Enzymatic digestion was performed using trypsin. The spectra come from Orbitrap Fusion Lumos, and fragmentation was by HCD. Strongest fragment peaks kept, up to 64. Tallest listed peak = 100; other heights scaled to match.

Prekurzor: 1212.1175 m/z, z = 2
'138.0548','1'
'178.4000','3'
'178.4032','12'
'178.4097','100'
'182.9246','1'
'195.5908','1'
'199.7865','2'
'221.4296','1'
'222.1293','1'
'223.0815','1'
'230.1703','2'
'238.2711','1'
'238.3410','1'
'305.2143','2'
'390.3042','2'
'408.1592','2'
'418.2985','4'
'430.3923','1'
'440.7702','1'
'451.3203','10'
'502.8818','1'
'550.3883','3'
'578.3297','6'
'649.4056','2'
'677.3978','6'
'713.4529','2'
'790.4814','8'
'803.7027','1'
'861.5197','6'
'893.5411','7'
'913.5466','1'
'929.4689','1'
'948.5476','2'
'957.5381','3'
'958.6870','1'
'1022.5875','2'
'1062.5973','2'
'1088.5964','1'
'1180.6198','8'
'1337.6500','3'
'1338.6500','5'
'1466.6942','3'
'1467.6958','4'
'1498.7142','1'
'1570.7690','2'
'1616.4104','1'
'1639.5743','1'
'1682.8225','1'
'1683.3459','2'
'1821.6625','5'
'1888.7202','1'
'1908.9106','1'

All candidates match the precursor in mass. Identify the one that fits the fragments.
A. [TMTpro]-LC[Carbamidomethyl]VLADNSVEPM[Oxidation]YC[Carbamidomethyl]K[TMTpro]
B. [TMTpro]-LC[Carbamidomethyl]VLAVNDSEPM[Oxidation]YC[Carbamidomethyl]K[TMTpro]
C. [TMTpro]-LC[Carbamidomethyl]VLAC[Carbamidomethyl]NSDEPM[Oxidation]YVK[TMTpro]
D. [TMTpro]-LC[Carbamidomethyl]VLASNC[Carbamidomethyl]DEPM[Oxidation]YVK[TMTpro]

D; [TMTpro]-LC[Carbamidomethyl]VLASNC[Carbamidomethyl]DEPM[Oxidation]YVK[TMTpro].

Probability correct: 98%
Peak labels: {"y1": 451.3203, "b4": 790.4814, "y5-CH4SO": 893.5411, "b3": 677.3978, "b5": 861.5197, "b2": 578.3297, "b9+i": 1338.6500, "b10+i": 1467.6958, "b1": 418.2985, "b9": 1337.6500, "b10": 1466.6942, "y2": 550.3883, "y5": 957.5381, "intact tag": 305.2143, "b6": 948.5476, "a3": 649.4056, "b7": 1062.5973, "y3": 713.4529, "y6-CH4SO": 1022.5875, "a1": 390.3042, "internal-PM[Oxidation]Y": 408.1592, "y10-CH4SO": 1498.7142, "b14-CH4SO": 1908.9106}